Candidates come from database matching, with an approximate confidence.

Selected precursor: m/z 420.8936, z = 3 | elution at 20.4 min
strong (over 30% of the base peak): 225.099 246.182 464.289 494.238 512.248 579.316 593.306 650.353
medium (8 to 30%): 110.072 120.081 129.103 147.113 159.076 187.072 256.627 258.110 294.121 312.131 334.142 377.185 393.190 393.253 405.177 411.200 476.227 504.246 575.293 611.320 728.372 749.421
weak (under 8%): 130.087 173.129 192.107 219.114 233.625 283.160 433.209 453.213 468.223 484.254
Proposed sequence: SHSVTVADAFVK
Probability: 99%
Close rivals: none
Elemental formula: C56H89N15O18
Intensity explained: 89%
Bonds covered: 10 of 11
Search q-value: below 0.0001
From protein: FMN-dependent NADH:quinone oxidoreductase (azoR, Q728Q5)
Protein positions: 16-27
Organism: Nitratidesulfovibrio vulgaris
Precursor neutral mass: 1259.659 Da
Annotation: immonium H 110.072, immonium F 120.081, y1-18 129.103, y1-17 130.087, y1 147.113, int. AD-28 159.076, int. AD 187.072, int. AF 219.114, b2 225.099, y2 246.182, b5^2 256.627, int. ADA 258.110, b3-18 294.121, b3 312.131, int. DAF 334.142, b4-18 393.190, y3 393.253, int. ADAF 405.177, b4 411.200, int. DAFV 433.209, y4 464.289, a5 484.254, b5-18 494.238, b5 512.248, y5 579.316, b6-18 593.306, b6 611.320, y6 650.353, y7 749.421

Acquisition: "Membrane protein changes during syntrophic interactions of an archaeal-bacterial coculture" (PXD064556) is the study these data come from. Organisms in this study: Nitratidesulfovibrio vulgaris str. Hildenborough and Methanococcus maripaludis S2. Sample conditions: material: whole cells; medium: CCMA medium, anaerobic, 37 °C; time: stationary phase. The enzyme used for digestion was trypsin. The instrument in this experiment was Orbitrap Exploris 480; ions were fragmented by HCD.